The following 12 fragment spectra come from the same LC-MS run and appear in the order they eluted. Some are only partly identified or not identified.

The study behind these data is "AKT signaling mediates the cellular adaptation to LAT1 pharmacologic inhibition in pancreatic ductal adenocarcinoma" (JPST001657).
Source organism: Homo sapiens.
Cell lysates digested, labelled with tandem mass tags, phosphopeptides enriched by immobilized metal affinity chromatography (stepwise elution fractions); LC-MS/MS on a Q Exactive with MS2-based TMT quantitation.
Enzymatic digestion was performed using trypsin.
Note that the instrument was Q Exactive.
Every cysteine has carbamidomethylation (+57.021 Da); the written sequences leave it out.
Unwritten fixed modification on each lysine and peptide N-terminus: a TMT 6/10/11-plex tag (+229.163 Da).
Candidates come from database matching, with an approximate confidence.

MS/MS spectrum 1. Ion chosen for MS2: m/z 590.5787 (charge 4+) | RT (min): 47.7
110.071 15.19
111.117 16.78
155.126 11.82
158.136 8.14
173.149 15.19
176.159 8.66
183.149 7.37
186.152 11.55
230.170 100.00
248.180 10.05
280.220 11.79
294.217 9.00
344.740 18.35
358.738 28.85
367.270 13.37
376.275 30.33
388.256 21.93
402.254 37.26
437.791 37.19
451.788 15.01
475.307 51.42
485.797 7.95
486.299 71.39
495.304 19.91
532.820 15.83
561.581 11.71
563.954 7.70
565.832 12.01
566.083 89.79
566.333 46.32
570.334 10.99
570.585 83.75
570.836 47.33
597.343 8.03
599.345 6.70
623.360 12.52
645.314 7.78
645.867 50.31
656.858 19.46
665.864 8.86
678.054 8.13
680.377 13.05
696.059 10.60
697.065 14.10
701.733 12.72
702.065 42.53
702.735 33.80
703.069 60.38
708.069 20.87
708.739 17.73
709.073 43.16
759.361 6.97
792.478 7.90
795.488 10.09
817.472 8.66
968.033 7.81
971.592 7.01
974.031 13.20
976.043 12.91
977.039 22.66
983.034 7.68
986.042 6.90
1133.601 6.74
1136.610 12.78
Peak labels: y1 (376.28) | y2(2+) (367.27) | y4(2+) (475.31) | y5(2+) (532.82) | y6(2+) (597.34) | y7(2+) (645.87) | b1(2+) (294.22) | b2(2+) (358.74) | b3(2+) (402.25) | b4(2+) (451.79) | y8-98(2+) (680.38) | b5-98 (971.59) | b5-98(2+) (486.30) | b7-98(2+) (599.35) | b8-98(2+) (656.86) | parent-98(4+) (566.08) | whole tag (230.17) | parent-98(4+) iso1 (566.33)
Sequences that fit:
1) KESVS[Phospho]PEDSEKK (confidence 99%)
Calculated mass: 2358.2855 Da
Mass error: +0.1 ppm
Protein's organism: Homo sapiens

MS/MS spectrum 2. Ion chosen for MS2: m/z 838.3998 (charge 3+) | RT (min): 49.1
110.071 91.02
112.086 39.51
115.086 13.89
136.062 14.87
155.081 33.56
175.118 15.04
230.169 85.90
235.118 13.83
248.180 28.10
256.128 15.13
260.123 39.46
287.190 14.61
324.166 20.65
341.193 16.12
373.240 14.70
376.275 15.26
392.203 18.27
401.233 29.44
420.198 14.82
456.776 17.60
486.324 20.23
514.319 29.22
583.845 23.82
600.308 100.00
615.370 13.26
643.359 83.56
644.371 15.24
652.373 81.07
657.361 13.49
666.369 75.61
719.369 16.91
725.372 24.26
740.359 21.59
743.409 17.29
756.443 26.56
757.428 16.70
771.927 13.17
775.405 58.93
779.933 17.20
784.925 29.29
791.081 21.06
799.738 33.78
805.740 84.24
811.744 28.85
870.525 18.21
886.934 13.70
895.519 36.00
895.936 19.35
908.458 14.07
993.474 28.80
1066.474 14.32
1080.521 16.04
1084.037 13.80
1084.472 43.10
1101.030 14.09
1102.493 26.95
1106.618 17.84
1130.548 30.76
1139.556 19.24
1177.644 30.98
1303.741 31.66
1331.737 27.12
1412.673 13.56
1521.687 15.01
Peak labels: y3 (260.12) | y6 (600.31) | b1 (287.19) | b2 (401.23) | b3 (514.32) | b4 (643.36) | b5 (756.44) | b6(2+) (456.78) | b11 (1331.74) | b11(2+) (666.37) | b13(2+) (743.41) | y11-98 (1084.47) | y18-98(2+) (886.93) | b6-17 (895.52) | b9-17 (1106.62) | b10-17 (1177.64) | b11-18(2+) (657.36) | b14-18(2+) (784.93) | b16-98(2+) (908.46) | a2 (373.24) | a3 (486.32) | a11 (1303.74) | parent-98(3+) (805.74) | int(PG) (155.08) | int(HP) (235.12) | int(PGT) (256.13) | int(PSR) (341.19) | int(PGGAH) (420.20) | imm H (110.07) | imm R-17 (112.09) | whole tag (230.17)
Sequences that fit:
1) GNLELRPGGAHPGTCS[Phospho]PSRPGS (confidence 70%)
2) GNLELRPGGAHPGT[Phospho]CSPSRPGS (confidence 20%)
Positional isomers that this scan does not fully resolve.
Protein's organism: Homo sapiens

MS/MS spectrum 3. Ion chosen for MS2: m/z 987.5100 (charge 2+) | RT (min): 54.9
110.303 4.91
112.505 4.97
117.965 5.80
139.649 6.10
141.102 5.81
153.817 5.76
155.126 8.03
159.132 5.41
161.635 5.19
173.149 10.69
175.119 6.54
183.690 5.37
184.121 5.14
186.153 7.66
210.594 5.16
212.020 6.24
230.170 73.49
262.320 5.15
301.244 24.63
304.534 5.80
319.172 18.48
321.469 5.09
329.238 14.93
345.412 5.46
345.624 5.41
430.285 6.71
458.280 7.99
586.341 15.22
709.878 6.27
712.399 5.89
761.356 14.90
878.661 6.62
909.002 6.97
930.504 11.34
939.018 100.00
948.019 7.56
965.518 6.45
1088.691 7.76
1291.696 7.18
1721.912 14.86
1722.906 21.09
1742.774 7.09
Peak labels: y1 (175.12) | y3 (319.17) | b1 (329.24) | b2 (458.28) | b3 (586.34) | y7-98 (761.36) | y11-98(2+) (709.88) | a1 (301.24) | a2 (430.29) | whole tag (230.17)
Sequences that fit:
1) VEQATKPS[Phospho]FESGR (confidence 75%)
2) VEQAT[Phospho]KPSFESGR (confidence 25%)
Positional isomers that this scan does not fully resolve.
Protein's organism: Homo sapiens

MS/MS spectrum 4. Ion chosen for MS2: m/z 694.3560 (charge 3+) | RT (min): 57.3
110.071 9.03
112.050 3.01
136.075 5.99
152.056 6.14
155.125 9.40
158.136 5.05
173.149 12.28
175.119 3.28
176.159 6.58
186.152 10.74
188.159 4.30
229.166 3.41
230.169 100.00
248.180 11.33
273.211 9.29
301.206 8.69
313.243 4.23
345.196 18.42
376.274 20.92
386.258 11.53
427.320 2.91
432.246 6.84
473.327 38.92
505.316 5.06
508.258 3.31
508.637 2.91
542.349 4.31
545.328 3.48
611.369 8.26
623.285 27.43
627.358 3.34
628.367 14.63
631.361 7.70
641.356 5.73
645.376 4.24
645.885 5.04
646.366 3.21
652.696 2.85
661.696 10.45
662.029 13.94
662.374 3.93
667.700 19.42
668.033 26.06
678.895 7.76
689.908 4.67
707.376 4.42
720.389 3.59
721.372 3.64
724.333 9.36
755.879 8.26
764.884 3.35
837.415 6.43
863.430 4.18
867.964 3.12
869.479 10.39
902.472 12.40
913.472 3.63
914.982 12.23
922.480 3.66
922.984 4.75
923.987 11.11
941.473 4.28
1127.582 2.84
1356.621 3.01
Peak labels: y1 (376.27) | y2 (473.33) | b1 (345.20) | b2 (508.26) | b3 (623.29) | b4 (724.33) | b5 (837.42) | b7(2+) (641.36) | b8(2+) (721.37) | y3-98 (542.35) | b9-98(2+) (755.88) | parent-98(3+) (661.70) | imm Y (136.08) | whole tag (230.17) | parent-98(3+) iso1 (662.03)
Sequences that fit:
1) DYDTLSKCS[Phospho]PK (confidence 98%)
Calculated mass: 2080.0520 Da
Mass error: -2.8 ppm
Protein's organism: Homo sapiens

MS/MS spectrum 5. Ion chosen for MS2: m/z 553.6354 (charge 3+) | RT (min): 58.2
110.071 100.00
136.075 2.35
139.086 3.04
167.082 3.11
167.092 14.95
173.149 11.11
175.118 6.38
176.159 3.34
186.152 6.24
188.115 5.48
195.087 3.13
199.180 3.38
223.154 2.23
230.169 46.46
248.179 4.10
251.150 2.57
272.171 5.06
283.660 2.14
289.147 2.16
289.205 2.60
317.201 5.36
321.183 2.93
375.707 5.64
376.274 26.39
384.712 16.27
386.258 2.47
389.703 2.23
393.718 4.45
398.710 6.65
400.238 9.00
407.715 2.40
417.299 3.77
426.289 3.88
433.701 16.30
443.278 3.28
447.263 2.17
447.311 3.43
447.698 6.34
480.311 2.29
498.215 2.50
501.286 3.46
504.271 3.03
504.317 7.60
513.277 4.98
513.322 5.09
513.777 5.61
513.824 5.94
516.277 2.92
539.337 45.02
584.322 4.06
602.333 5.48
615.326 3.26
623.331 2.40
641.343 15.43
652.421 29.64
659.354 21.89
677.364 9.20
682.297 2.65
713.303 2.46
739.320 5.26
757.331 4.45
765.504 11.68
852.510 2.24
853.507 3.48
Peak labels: y1 (376.27) | y2 (539.34) | y3 (652.42) | y4 (765.50) | b1 (317.20) | b2 (498.22) | b5 (757.33) | b6(2+) (447.70) | b2-98 (400.24) | b3-98 (501.29) | b4-98 (602.33) | b4-18 (682.30) | b5-98 (659.35) | b5-18 (739.32) | b6-98(2+) (398.71) | a1 (289.21) | int(GH-28) (167.09) | int(GH) (195.09) | int(HL-28) (223.15) | int(HL) (251.15) | imm H (110.07) | imm Y (136.08) | whole tag (230.17)
Sequences that fit:
1) ST[Phospho]TTGHLIYK (confidence 90%)
Calculated mass: 1657.8846 Da
Mass error: -0.1 ppm

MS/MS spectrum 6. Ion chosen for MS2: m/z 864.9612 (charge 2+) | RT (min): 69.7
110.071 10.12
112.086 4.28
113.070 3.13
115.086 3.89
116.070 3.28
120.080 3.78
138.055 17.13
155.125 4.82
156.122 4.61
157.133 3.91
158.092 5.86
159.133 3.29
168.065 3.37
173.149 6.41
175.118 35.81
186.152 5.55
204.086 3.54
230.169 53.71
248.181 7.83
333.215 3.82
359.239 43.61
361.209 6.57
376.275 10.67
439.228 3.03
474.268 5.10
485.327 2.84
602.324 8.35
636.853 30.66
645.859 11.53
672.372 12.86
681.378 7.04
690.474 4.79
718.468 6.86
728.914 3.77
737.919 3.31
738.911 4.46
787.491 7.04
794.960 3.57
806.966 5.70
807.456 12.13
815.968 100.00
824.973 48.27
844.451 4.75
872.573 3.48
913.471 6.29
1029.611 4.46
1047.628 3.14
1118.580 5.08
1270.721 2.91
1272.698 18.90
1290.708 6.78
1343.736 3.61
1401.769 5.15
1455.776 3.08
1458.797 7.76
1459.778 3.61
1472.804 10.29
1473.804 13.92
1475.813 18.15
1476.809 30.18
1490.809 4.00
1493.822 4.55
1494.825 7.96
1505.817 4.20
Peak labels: y1 (175.12) | y3 (359.24) | y4 (474.27) | y5 (602.32) | y7 (844.45) | b1 (361.21) | b2 (718.47) | y1-17 (158.09) | y8-98 (913.47) | y9-98 (1270.72) | b3-98 (787.49) | b5-98 (1029.61) | b7-98 (1272.70) | b7-98(2+) (636.85) | b8-98 (1343.74) | b8-98(2+) (672.37) | b9-98(2+) (728.91) | a1 (333.22) | a2 (690.47) | parent-98(2+) (815.97) | imm R-17 (112.09) | whole tag (230.17)
Sequences that fit:
1) MKS[Phospho]LEQDALR (confidence 99%)
Calculated mass: 1727.9047 Da
Mass error: +1.8 ppm
Protein's organism: Homo sapiens

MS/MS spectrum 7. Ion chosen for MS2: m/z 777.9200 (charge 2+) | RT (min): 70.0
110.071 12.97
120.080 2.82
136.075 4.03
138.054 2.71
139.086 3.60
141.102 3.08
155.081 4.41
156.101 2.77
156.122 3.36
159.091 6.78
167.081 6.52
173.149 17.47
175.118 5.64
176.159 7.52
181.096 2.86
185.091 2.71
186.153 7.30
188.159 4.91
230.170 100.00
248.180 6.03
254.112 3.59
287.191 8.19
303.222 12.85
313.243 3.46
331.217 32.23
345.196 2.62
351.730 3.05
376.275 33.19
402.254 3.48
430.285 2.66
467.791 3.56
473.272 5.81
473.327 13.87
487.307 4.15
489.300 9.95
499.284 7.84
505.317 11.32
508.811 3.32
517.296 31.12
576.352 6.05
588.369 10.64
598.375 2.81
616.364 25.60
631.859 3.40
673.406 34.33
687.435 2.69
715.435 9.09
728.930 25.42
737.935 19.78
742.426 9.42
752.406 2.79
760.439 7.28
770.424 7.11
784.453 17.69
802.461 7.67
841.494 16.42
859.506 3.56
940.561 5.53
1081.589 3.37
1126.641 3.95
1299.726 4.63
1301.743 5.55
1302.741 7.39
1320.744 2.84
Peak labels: y1 (376.28) | y2 (505.32) | y3 (576.35) | y4 (673.41) | b1 (331.22) | b2 (517.30) | b3 (616.36) | b4 (715.44) | y2-18 (487.31) | y5-98 (742.43) | y6-98 (841.49) | y7-98 (940.56) | y8-98 (1126.64) | b2-18 (499.28) | b5-98 (784.45) | b8-98 (1081.59) | a1 (303.22) | a2 (489.30) | a3 (588.37) | a4 (687.44) | parent-98(2+) (728.93) | imm W (159.09) | whole tag (230.17)
Sequences that fit:
1) TWVVS[Phospho]PAEK (confidence 99%)
Calculated mass: 1553.8260 Da
Mass error: -0.4 ppm
Protein's organism: Homo sapiens

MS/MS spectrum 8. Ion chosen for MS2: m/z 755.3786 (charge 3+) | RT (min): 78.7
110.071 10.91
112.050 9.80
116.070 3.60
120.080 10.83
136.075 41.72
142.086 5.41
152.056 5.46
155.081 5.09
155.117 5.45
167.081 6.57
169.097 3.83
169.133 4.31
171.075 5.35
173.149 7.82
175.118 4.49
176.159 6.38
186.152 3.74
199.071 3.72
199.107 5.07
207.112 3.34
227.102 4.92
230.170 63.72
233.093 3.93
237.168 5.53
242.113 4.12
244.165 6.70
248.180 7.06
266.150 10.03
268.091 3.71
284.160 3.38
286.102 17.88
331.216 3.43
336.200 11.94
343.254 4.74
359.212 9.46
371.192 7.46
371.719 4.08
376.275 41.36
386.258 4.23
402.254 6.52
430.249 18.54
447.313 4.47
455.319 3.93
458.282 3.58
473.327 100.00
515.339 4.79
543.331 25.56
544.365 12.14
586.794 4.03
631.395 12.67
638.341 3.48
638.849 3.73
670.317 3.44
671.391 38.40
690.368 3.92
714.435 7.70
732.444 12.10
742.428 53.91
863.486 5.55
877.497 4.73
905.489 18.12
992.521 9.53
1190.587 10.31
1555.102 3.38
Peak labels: y1 (376.28) | y2 (473.33) | y2(2+) (237.17) | y3 (544.37) | y4 (631.40) | y5 (732.44) | y6 (863.49) | b1 (359.21) | b2 (430.25) | b3 (543.33) | b4 (671.39) | b5 (742.43) | b6 (905.49) | b7 (992.52) | y2-18 (455.32) | y5-18 (714.44) | b9-98 (1190.59) | a1 (331.22) | a2 (402.25) | a3 (515.34) | a6 (877.50) | int(AP) (169.10) | int(MT) (233.09) | imm Y (136.08) | whole tag (230.17)
Sequences that fit:
1) EAIQAYSES[Phospho]LMTSAPK (confidence 95%)
Calculated mass: 2263.1213 Da
Mass error: -3.2 ppm

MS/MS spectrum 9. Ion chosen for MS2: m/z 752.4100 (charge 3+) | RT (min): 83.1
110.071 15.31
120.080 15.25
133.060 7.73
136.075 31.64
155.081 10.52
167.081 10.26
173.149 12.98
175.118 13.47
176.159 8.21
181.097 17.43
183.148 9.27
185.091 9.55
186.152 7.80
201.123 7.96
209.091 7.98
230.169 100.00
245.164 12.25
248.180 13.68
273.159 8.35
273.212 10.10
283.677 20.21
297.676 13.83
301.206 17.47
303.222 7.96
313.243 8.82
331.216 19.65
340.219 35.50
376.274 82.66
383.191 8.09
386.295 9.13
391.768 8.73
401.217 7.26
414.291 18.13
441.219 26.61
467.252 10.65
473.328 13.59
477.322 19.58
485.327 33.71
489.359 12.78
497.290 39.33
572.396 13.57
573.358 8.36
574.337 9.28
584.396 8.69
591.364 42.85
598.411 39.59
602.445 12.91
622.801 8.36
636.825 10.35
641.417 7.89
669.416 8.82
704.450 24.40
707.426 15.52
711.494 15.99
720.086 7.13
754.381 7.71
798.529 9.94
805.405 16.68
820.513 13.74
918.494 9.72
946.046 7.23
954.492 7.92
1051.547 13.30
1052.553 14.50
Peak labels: y1 (175.12) | y3 (441.22) | y6 (754.38) | y8 (954.49) | y9 (1051.55) | b1 (301.21) | b2 (414.29) | b3 (485.33) | b4 (598.41) | b5 (711.49) | b6 (798.53) | a1 (273.21) | a2 (386.30) | imm H (110.07) | whole tag (230.17) | y9 iso1 (1052.55)
Sequences that fit:
1) ALAILSQPT[Phospho]PSLVVDHER (confidence 85%)
Calculated mass: 2254.1925 Da
Mass error: +6.9 ppm
Protein's organism: Homo sapiens

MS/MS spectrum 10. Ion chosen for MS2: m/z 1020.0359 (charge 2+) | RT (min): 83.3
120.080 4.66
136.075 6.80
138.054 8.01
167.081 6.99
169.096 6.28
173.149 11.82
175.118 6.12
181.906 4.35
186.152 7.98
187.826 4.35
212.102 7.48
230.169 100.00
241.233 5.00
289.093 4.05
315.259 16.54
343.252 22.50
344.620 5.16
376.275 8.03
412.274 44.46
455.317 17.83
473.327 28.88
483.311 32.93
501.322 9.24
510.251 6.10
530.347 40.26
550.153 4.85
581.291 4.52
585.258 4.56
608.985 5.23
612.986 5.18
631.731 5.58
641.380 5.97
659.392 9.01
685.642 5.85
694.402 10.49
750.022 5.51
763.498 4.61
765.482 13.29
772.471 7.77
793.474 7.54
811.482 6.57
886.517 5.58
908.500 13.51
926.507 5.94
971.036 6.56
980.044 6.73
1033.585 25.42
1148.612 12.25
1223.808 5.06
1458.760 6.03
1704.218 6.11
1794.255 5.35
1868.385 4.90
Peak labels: y1 (376.28) | y2 (473.33) | y3 (530.35) | y4 (659.39) | y5 (772.47) | y6 (886.52) | y7 (1033.59) | y8 (1148.61) | y11 (1458.76) | b1 (343.25) | b2 (510.25) | b3 (581.29) | y2-18 (455.32) | y4-18 (641.38) | b2-98 (412.27) | b3-98 (483.31) | b5-98 (694.40) | b6-98 (793.47) | b7-98 (908.50) | a1 (315.26) | parent-98(2+) (971.04) | int(AP) (169.10) | int(PN) (212.10) | imm F (120.08) | whole tag (230.17)
Sequences that fit:
1) IS[Phospho]APNVDFNLEGPK (confidence 99%)
Calculated mass: 2038.0542 Da
Mass error: +1.5 ppm
Protein's organism: Homo sapiens

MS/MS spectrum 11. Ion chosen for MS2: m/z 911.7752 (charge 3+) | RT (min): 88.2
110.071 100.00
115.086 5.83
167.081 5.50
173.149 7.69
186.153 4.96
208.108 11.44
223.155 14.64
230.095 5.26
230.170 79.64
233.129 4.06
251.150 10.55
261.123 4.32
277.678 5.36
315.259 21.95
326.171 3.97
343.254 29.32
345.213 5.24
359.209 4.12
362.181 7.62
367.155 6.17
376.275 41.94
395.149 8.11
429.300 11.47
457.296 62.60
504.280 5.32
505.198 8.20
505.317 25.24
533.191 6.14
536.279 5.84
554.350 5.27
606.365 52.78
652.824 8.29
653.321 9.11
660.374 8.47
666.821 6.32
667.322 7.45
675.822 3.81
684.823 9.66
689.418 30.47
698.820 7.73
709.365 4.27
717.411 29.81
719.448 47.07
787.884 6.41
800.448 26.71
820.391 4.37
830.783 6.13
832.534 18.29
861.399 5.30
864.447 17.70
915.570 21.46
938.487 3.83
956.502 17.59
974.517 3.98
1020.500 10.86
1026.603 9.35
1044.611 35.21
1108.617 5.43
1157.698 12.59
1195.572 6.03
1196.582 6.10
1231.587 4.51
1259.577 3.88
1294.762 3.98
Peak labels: y1 (376.28) | y2 (505.32) | y3 (606.37) | y4 (719.45) | y5 (832.53) | y7 (1108.62) | b1 (343.25) | b2 (457.30) | b3 (554.35) | b4 (717.41) | b5 (864.45) | y6-64 (915.57) | y7-64 (1044.61) | y8-64 (1157.70) | y9-64 (1294.76) | b5-64 (800.45) | b7-98 (1020.50) | a1 (315.26) | a2 (429.30) | a4 (689.42) | int(HI-28) (223.16) | int(PY-28) (233.13) | int(HI) (251.15) | int(PY) (261.12) | int(PCH) (395.15) | imm H (110.07) | whole tag (230.17)
Sequences that fit:
1) INPYM[Oxidation]SS[Phospho]PCHIEM[Oxidation]ILTEK (confidence 70%)
2) INPYM[Oxidation]S[Phospho]SPCHIEM[Oxidation]ILTEK (confidence 25%)
Positional isomers that this scan does not fully resolve.
Protein's organism: Homo sapiens

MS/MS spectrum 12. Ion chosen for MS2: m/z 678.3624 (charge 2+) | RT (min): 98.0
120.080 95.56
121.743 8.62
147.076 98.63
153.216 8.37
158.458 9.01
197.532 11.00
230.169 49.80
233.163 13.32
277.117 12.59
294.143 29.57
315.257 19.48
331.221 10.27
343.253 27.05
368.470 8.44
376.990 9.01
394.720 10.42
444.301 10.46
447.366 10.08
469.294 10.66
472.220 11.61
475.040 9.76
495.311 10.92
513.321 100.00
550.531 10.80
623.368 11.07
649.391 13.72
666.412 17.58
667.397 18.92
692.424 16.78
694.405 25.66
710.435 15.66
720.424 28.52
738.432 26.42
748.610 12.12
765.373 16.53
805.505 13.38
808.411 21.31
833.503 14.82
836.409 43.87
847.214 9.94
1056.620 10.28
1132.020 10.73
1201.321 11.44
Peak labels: y1 (147.08) | y2 (294.14) | b1 (343.25) | b2 (444.30) | b5 (765.37) | b6 (836.41) | y2-17 (277.12) | b3-98 (513.32) | b5-98 (667.40) | b6-98 (738.43) | a1 (315.26) | a6 (808.41) | imm F (120.08) | whole tag (230.17)
Sequences that fit:
1) LTS[Phospho]PGALLFQ (confidence 99%)
Calculated mass: 1354.7101 Da
Mass error: +0.1 ppm
Protein's organism: Homo sapiens